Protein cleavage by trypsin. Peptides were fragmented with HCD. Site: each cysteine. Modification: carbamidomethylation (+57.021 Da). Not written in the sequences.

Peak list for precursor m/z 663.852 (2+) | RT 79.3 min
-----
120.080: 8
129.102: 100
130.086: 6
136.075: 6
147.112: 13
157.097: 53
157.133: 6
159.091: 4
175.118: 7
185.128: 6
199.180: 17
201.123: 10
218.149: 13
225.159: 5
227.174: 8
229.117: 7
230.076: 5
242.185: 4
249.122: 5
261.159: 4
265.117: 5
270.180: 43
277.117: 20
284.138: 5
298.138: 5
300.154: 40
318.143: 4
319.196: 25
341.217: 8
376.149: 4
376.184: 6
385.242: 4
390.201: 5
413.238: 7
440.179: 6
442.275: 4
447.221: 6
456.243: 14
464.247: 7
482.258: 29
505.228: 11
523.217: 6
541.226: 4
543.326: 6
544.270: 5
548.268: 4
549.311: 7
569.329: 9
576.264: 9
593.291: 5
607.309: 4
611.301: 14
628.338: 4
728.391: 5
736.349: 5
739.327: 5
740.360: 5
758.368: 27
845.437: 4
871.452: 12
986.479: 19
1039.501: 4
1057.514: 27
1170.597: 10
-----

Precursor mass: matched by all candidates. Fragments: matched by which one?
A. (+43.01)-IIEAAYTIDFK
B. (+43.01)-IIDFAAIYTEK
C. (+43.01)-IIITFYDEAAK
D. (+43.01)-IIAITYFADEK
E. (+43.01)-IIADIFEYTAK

(E)
Tally of matched b and y ions: 5 for A, 5 for B, 6 for C, 7 for D and 16 for E.

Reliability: very high, 99%
Matched peaks: 147.112 [y1] | 218.149 [y2] | 319.196 [y3] | 482.258 [y4] | 611.301 [y5] | 758.368 [y6] | 871.452 [y7] | 986.479 [y8] | 1057.514 [y9] | 1170.597 [y10] | 157.097 [b1] | 270.180 [b2] | 341.217 [b3] | 456.243 [b4] | 569.329 [b5] | 845.437 [b7] | 130.086 [y1-NH3] | 201.123 [y2-NH3] | 464.247 [y4-H2O] | 593.291 [y5-H2O] | 740.360 [y6-H2O] | 1039.501 [y9-H2O] | 129.102 [a1] | 242.185 [a2] | 157.133 [int IA-CO] | 185.128 [int IA] | 229.117 [int DI] | 249.122 [int FE-CO] | 261.159 [int IF] | 265.117 [int YT] | 277.117 [int FE] | 300.154 [int IAD] | 376.184 [int DIF] | 390.201 [int IFE] | 413.238 [int IADI] | 440.179 [int FEY] | 447.221 [int ADIF] | 505.228 [int DIFE] | 541.226 [int FEYT] | 120.080 [F immonium] | 136.075 [Y immonium]